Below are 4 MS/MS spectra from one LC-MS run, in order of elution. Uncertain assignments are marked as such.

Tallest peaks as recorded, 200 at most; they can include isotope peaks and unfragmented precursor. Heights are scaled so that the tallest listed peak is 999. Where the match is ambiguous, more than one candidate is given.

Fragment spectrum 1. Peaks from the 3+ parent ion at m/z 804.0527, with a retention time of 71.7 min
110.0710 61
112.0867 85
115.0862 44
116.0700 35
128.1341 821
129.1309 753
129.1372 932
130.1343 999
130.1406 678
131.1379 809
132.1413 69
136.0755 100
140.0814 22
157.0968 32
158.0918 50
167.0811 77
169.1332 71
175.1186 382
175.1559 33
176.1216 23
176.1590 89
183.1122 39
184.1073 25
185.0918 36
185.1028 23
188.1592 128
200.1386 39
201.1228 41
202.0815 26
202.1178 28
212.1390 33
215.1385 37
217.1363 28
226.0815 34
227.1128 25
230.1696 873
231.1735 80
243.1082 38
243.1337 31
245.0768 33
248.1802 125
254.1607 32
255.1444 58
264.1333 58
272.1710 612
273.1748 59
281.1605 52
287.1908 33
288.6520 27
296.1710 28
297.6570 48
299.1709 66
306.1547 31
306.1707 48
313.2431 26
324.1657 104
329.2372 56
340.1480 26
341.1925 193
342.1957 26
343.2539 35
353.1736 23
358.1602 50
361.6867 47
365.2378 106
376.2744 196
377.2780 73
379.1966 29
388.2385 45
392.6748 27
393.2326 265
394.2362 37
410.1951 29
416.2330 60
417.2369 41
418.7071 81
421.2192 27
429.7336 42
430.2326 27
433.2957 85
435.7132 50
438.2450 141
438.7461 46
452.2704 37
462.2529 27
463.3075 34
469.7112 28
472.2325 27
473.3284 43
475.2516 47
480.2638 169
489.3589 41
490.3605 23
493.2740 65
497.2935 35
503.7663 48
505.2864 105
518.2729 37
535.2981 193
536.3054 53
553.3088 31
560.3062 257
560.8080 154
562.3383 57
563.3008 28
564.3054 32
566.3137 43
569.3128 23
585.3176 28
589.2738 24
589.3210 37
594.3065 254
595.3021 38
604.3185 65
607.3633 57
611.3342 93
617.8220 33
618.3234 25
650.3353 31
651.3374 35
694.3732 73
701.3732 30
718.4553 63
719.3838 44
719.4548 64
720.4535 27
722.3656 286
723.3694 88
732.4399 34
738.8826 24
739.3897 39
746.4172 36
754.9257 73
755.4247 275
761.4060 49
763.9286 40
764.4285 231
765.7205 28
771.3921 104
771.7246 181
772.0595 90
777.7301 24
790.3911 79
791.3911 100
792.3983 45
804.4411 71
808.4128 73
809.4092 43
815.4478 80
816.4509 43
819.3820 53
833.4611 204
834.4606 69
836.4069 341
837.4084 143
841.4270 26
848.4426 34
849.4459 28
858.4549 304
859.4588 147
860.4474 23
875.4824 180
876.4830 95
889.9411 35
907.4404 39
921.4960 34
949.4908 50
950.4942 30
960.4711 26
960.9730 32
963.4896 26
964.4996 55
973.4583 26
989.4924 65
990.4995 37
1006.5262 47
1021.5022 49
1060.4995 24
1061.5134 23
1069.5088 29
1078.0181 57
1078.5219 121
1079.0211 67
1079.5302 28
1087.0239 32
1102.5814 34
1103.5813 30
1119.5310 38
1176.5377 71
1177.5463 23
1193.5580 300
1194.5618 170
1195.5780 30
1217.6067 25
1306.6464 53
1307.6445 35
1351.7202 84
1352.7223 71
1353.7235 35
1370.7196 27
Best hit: (tmt)-YSNQNLEDLMPSRPPS(ph)PR
Confidence in the match: confident, 99%
Organism: Homo sapiens | Neutral mass: 2409.136 Da
Assigned peaks: 175.12 (y(1)) | 272.17 (y(2)) | 973.46 (y(8)) | 393.23 (b(1)) | 480.26 (b(2)) | 594.31 (b(3)) | 722.37 (b(4)) | 836.41 (b(5)) | 949.49 (b(6)) | 1193.56 (b(8)) | 1306.65 (b(9)) | 158.09 (y(1)-NH3) | 254.16 (y(2)-H2O) | 255.14 (y(2)-NH3) | 341.19 (y(3)-H3PO4) | 438.25 (y(4)-H3PO4) | 535.30 (y(5)-H3PO4) | 875.48 (y(8)-H3PO4) | 1006.53 (y(9)-H3PO4) | 503.77 (y(9)-H3PO4++) | 560.31 (y(10)-H3PO4++) | 617.82 (y(11)-H3PO4++) | 738.88 (y(13)-H3PO4++) | 960.47 (y(17)-H3PO4++) | 462.25 (b(2)-H2O) | 819.38 (b(5)-NH3) | 1176.54 (b(8)-NH3) | 365.24 (a(1)) | 452.27 (a(2)) | 566.31 (a(3)) | 694.37 (a(4)) | 808.41 (a(5)) | 921.50 (a(6)) | 771.39 (precursor-H3PO4+++) | 157.10 (PS-CO internal) | 167.08 (PS-H2O internal) | 185.09 (PS internal) | 202.08 (SN internal) | 215.14 (LE-CO internal) | 243.11 (NQ internal) | 243.13 (LE internal) | 245.08 (ED internal) | 340.15 (LED-H2O internal) | 358.16 (LED internal) | 472.23 (MPSR internal) | 112.09 (Imm-R-NH3) | 136.08 (Imm-Y) | 230.17 (intact tag) | 128.13 (reporter ion) | 129.13 (reporter ion) | 129.14 (reporter ion) | 130.13 (reporter ion) | 130.14 (reporter ion) | 131.14 (reporter ion) | 132.14 (reporter ion 13C) | 176.12 (y(1) 13C) | 231.17 (intact tag 13C) | 273.17 (y(2) 13C) | 342.20 (y(3)-H3PO4 13C) | 394.24 (b(1) 13C) | 536.31 (y(5)-H3PO4 13C) | 560.81 (y(10)-H3PO4++ 13C) | 618.32 (y(11)-H3PO4++ 13C) | 723.37 (b(4) 13C) | 739.39 (y(13)-H3PO4++ 13C) | 771.72 (precursor-H3PO4+++ 13C) | 772.06 (precursor-H3PO4+++ 13C2) | 809.41 (a(5) 13C) | 837.41 (b(5) 13C) | 876.48 (y(8)-H3PO4 13C) | 950.49 (b(6) 13C) | 960.97 (y(17)-H3PO4++ 13C) | 1177.55 (b(8)-NH3 13C) | 1194.56 (b(8) 13C) | 1307.64 (b(9) 13C)

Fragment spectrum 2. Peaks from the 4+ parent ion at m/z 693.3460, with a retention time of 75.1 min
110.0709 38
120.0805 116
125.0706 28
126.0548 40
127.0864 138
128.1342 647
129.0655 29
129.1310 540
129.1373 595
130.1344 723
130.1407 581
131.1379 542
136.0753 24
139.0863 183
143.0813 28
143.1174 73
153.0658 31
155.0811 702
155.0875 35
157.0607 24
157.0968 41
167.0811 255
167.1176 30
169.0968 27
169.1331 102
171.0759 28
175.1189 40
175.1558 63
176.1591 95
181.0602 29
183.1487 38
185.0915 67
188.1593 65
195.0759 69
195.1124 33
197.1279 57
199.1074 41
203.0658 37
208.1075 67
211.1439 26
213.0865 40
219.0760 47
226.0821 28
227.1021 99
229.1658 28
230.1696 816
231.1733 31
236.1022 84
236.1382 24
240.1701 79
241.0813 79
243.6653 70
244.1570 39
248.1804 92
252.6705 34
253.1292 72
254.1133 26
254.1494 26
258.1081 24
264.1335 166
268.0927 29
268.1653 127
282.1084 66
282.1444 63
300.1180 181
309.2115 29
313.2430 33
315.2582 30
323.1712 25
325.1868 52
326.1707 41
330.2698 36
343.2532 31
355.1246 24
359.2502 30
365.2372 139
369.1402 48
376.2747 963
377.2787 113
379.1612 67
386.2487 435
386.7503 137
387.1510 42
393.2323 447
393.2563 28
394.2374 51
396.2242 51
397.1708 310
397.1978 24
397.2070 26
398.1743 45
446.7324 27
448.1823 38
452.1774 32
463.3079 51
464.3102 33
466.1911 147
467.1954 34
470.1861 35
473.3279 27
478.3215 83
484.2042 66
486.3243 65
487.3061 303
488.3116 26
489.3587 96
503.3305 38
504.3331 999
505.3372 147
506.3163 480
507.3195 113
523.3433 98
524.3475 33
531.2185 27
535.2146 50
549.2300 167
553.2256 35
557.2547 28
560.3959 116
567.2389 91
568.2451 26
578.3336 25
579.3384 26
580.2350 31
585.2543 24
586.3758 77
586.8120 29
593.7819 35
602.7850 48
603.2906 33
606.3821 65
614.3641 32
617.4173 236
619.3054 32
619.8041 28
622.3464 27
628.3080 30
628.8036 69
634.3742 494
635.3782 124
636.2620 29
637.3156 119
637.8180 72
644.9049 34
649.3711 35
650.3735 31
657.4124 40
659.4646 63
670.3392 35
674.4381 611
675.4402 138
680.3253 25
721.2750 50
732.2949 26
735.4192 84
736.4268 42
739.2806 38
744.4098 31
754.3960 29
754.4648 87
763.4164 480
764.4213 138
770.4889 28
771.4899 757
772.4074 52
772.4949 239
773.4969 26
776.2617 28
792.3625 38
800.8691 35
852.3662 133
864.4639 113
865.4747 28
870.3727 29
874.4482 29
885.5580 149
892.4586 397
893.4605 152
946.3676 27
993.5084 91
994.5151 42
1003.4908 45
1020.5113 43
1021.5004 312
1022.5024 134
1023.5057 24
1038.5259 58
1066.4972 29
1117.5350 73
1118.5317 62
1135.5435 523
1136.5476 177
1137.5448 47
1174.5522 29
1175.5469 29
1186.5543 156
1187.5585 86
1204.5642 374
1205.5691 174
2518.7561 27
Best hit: (tmt)-YLQEEENS(ph)PPSDSTIPGIQK(tmt)
Confidence in the match: probable, 90%
Organism: Homo sapiens | Neutral mass: 2769.355 Da
Assigned peaks: 376.27 (y(1)) | 504.33 (y(2)) | 252.67 (y(2)++) | 617.42 (y(3)) | 309.21 (y(3)++) | 674.44 (y(4)) | 771.49 (y(5)) | 386.25 (y(5)++) | 393.23 (b(1)) | 506.32 (b(2)) | 634.37 (b(3)) | 763.42 (b(4)) | 892.46 (b(5)) | 1021.50 (b(6)) | 1135.54 (b(7)) | 359.25 (y(1)-NH3) | 486.32 (y(2)-H2O) | 487.31 (y(2)-NH3) | 244.16 (y(2)-NH3++) | 657.41 (y(4)-NH3) | 754.46 (y(5)-NH3) | 874.45 (b(5)-H2O) | 1003.49 (b(6)-H2O) | 1117.54 (b(7)-H2O) | 1204.56 (b(8)-H3PO4) | 365.24 (a(1)) | 478.32 (a(2)) | 606.38 (a(3)) | 735.42 (a(4)) | 864.46 (a(5)) | 993.51 (a(6)) | 127.09 (PG-CO internal) | 155.08 (PG internal) | 157.10 (PS-CO internal) | 167.08 (PS-H2O internal) | 167.12 (PP-CO internal) | 183.15 (IP-CO internal) | 185.09 (PS internal) | 195.11 (PP internal) | 203.07 (SD internal) | 211.14 (IP internal) | 258.11 (QE internal) | 264.13 (PPS-H2O internal) | 268.17 (IPG internal) | 282.11 (PSD-H2O internal) | 282.14 (PPS internal) | 300.12 (PSD internal) | 369.14 (QEE-H2O internal) | 387.15 (QEE internal) | 396.22 (PGIQ internal) | 397.17 (PPSD internal) | 484.20 (PPSDS internal) | 136.08 (Imm-Y) | 230.17 (intact tag) | 128.13 (reporter ion) | 129.13 (reporter ion) | 129.14 (reporter ion) | 130.13 (reporter ion) | 130.14 (reporter ion) | 131.14 (reporter ion) | 231.17 (intact tag 13C) | 377.28 (y(1) 13C) | 386.75 (y(5)++ 13C) | 394.24 (b(1) 13C) | 398.17 (PPSD internal 13C) | 488.31 (y(2)-NH3 13C) | 505.34 (y(2) 13C) | 507.32 (b(2) 13C) | 635.38 (b(3) 13C) | 675.44 (y(4) 13C) | 736.43 (a(4) 13C) | 764.42 (b(4) 13C) | 772.49 (y(5) 13C) | 773.50 (y(5) 13C2) | 865.47 (a(5) 13C) | 893.46 (b(5) 13C) | 994.52 (a(6) 13C) | 1022.50 (b(6) 13C) | 1023.51 (b(6) 13C2) | 1118.53 (b(7)-H2O 13C) | 1136.55 (b(7) 13C) | 1137.54 (b(7) 13C2) | 1205.57 (b(8)-H3PO4 13C)

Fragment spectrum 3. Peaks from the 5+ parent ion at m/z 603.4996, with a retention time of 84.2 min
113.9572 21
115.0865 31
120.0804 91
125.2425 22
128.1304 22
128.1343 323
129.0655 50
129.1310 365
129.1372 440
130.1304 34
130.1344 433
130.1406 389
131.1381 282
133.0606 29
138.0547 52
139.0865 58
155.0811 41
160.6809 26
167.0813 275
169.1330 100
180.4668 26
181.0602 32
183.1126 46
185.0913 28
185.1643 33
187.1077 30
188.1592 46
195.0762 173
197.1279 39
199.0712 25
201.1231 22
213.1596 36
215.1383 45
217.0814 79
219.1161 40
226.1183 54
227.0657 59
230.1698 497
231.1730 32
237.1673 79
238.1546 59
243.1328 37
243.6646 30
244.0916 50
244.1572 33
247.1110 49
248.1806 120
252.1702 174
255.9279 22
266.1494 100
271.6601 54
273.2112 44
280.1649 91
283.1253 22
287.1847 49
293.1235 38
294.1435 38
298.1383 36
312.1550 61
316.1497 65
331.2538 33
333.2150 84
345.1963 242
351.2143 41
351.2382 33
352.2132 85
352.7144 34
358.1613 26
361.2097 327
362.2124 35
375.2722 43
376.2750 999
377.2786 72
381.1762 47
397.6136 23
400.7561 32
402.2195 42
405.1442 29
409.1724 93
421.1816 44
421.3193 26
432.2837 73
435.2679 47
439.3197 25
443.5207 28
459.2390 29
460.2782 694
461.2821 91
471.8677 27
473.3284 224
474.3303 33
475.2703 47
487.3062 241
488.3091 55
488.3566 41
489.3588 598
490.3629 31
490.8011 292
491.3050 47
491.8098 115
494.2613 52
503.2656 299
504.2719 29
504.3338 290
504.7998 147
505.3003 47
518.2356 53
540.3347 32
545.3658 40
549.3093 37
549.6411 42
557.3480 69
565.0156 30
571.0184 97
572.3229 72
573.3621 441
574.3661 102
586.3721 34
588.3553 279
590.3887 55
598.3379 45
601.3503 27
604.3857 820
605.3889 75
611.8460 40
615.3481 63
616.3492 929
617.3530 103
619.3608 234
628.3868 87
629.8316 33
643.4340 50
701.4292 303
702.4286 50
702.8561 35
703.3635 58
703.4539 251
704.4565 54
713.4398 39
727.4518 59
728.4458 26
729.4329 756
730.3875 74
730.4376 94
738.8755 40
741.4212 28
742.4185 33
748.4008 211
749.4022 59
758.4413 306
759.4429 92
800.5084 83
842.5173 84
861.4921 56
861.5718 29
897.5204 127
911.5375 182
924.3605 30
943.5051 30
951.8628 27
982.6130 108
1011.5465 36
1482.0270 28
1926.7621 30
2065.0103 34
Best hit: (tmt)-MVIQGPSS(ph)PQGEAM(ox)VTDVLEDQK(tmt)
Confidence in the match: likely, 70%
Runners-up: (tmt)-MVIQGPS(ph)SPQGEAM(ox)VTDVLEDQK(tmt) - unlikely, 20%; (tmt)-MVIQGPSSPQGEAM(ox)VT(ph)DVLEDQK(tmt) - unlikely, 5%
The fragments leave the site open.
Organism: Homo sapiens | Neutral mass: 3012.462 Da
Assigned peaks, assuming the first: 376.28 (y(1)) | 504.33 (y(2)) | 619.36 (y(3)) | 748.40 (y(4)) | 861.49 (y(5)) | 361.21 (b(1)) | 460.28 (b(2)) | 573.36 (b(3)) | 758.44 (b(5)) | 487.31 (y(2)-NH3) | 244.16 (y(2)-NH3++) | 601.35 (y(3)-H2O) | 730.39 (y(4)-H2O) | 738.88 (y(11)-NH3++) | 741.42 (b(5)-NH3) | 1011.55 (b(8)-H3PO4) | 333.22 (a(1)) | 432.28 (a(2)) | 545.37 (a(3)) | 298.14 (VTD-H2O internal) | 316.15 (VTD internal) | 358.16 (LED internal) | 405.14 (GEAM(ox) internal) | 230.17 (intact tag) | 128.13 (reporter ion) | 128.13 (reporter ion) | 129.13 (reporter ion) | 129.14 (reporter ion) | 130.13 (reporter ion) | 130.13 (reporter ion) | 130.14 (reporter ion) | 131.14 (reporter ion) | 231.17 (intact tag 13C) | 362.21 (b(1) 13C) | 377.28 (y(1) 13C) | 461.28 (b(2) 13C) | 488.31 (y(2)-NH3 13C) | 574.37 (b(3) 13C) | 749.40 (y(4) 13C) | 759.44 (b(5) 13C)

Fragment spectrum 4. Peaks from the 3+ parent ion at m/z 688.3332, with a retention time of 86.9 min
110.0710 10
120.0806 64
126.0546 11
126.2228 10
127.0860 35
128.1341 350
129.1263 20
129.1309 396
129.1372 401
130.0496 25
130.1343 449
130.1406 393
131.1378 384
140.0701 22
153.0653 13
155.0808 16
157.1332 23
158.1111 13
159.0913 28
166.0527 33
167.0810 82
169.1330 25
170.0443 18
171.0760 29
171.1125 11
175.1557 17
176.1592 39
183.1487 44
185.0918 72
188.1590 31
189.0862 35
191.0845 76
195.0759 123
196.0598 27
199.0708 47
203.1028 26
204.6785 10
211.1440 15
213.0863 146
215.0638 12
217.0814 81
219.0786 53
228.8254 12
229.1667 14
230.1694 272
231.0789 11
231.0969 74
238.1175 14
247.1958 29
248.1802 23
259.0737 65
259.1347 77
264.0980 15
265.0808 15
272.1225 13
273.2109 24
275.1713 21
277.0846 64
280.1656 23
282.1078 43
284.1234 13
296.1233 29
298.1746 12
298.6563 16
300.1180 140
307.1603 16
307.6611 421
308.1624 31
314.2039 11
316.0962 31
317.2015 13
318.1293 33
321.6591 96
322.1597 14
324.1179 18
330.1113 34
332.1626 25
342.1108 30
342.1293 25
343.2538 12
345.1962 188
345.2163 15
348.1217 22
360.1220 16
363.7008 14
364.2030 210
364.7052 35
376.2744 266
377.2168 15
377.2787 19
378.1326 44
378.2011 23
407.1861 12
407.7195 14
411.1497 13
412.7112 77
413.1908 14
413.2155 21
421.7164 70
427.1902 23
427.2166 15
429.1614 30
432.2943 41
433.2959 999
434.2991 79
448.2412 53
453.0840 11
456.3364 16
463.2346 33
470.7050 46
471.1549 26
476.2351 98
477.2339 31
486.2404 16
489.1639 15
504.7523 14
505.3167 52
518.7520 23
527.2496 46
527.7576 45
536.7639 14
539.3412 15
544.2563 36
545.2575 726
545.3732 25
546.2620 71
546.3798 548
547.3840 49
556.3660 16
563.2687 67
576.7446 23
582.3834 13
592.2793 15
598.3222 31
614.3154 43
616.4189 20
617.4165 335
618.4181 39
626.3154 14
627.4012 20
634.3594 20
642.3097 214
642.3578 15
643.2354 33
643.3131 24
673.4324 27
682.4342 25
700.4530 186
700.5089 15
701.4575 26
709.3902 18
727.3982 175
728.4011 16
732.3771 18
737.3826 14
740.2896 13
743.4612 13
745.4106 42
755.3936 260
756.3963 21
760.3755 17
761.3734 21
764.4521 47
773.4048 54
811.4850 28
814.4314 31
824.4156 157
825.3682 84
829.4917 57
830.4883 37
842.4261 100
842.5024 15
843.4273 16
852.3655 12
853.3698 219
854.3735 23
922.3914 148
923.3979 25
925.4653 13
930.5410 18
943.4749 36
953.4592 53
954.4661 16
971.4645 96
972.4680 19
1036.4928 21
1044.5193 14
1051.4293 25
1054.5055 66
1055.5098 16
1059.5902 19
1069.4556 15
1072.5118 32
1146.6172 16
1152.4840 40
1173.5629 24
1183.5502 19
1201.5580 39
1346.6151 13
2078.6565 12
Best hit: (tmt)-DMS(ph)PLSETEM(ox)ALGK(tmt)
Confidence in the match: confident, 99%
Organism: Homo sapiens | Neutral mass: 2061.978 Da
Assigned peaks: 376.27 (y(1)) | 433.30 (y(2)) | 546.38 (y(3)) | 617.42 (y(4)) | 764.45 (y(5)) | 345.20 (b(1)) | 476.24 (b(2)) | 643.24 (b(3)) | 740.29 (b(4)) | 853.37 (b(5)) | 700.45 (y(5)-CH4SO) | 829.49 (y(6)-CH4SO) | 930.54 (y(7)-CH4SO) | 1059.59 (y(8)-CH4SO) | 1146.62 (y(9)-CH4SO) | 545.26 (b(3)-H3PO4) | 642.31 (b(4)-H3PO4) | 755.39 (b(5)-H3PO4) | 842.43 (b(6)-H3PO4) | 922.39 (b(6)-H2O) | 971.46 (b(7)-H3PO4) | 1051.43 (b(7)-H2O) | 1072.51 (b(8)-H3PO4) | 1152.48 (b(8)-H2O) | 1201.56 (b(9)-H3PO4) | 317.20 (a(1)) | 448.24 (a(2)) | 171.11 (LG internal) | 183.15 (PL-CO internal) | 189.09 (SE-CO internal) | 191.08 (M(ox)A-CO internal) | 199.07 (SE-H2O internal) | 203.10 (ET-CO internal) | 211.14 (PL internal) | 213.09 (ET-H2O internal) | 217.08 (SE internal) | 219.08 (M(ox)A internal) | 231.10 (ET internal) | 259.07 (EM(ox)-H2O internal) | 277.08 (EM(ox) internal) | 280.17 (PLS-H2O internal) | 298.17 (PLS internal) | 300.12 (SET-H2O internal) | 318.13 (SET internal) | 330.11 (EM(ox)A-H2O internal) | 332.16 (M(ox)AL internal) | 348.12 (EM(ox)A internal) | 360.12 (TEM(ox)-H2O internal) | 378.13 (TEM(ox) internal) | 427.22 (PLSE internal) | 230.17 (intact tag) | 128.13 (reporter ion) | 129.13 (reporter ion) | 129.13 (reporter ion) | 129.14 (reporter ion) | 130.13 (reporter ion) | 130.14 (reporter ion) | 131.14 (reporter ion) | 377.28 (y(1) 13C) | 434.30 (y(2) 13C) | 477.23 (b(2) 13C) | 546.26 (b(3)-H3PO4 13C) | 547.38 (y(3) 13C) | 618.42 (y(4) 13C) | 643.31 (b(4)-H3PO4 13C) | 701.46 (y(5)-CH4SO 13C) | 756.40 (b(5)-H3PO4 13C) | 830.49 (y(6)-CH4SO 13C) | 843.43 (b(6)-H3PO4 13C) | 854.37 (b(5) 13C) | 923.40 (b(6)-H2O 13C) | 972.47 (b(7)-H3PO4 13C)

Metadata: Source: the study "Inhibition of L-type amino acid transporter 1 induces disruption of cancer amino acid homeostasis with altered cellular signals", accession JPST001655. The biological material was derived from Homo sapiens. Experimental condition: material: biliary tract cancer cells; strain: KKU-213; time: 30 min; extract: Fe(III)-IMAC phosphopeptide enrichment. Peptides were produced with trypsin as the protease. Analysis was carried out on Q Exactive.